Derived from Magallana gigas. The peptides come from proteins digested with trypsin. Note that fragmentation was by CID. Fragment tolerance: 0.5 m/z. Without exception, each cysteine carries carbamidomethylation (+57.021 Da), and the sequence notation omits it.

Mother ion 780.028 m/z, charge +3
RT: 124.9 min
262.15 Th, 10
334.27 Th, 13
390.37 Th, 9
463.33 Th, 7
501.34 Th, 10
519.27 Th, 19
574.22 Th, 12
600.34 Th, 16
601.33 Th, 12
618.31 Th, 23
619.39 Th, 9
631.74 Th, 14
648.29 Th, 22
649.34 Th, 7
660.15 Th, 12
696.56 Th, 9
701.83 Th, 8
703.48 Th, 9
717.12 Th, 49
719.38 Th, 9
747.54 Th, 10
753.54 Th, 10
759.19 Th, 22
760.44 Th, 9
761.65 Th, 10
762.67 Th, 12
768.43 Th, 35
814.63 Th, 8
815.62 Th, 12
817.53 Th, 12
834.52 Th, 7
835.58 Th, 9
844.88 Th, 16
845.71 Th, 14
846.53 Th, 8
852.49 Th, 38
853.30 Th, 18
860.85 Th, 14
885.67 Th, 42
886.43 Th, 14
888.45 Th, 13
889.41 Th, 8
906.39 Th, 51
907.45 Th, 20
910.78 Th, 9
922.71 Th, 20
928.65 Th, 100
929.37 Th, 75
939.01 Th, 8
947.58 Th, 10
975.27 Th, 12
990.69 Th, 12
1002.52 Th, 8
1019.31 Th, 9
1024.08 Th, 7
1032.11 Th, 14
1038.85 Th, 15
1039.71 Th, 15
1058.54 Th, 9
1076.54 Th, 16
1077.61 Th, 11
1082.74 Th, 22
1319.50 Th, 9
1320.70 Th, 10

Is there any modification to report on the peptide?
No, there is none to report.

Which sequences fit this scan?
- FQQTITDLEDQLEEEEQSR 0.99

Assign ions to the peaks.
262.15: y2, 519.27: y4, 648.29: y5, 906.39: y7, 574.22: y9++, 631.74: y10++, 696.56: y11++, 860.85: y14++, 1032.11: y17++, 618.31: b5, 719.38: b6, 834.52: b7, 947.58: b8, 1076.54: b9, 717.12: b12++, 975.27: b16++, 1082.74: b18++, 600.34: b5-H2O, 1058.54: b9-H2O, 619.39: b5 isotope, 649.34: y5 isotope, 907.45: y7 isotope, 1077.61: b9 isotope

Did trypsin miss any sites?
Missed sites: 0.

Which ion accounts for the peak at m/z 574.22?
The signal at m/z 574.22 corresponds to y9++, namely the last 9 residues (QLEEEEQSR), charge 2+.

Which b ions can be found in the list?
b5, b6, b7, b8, b9, b12, b16 and b18.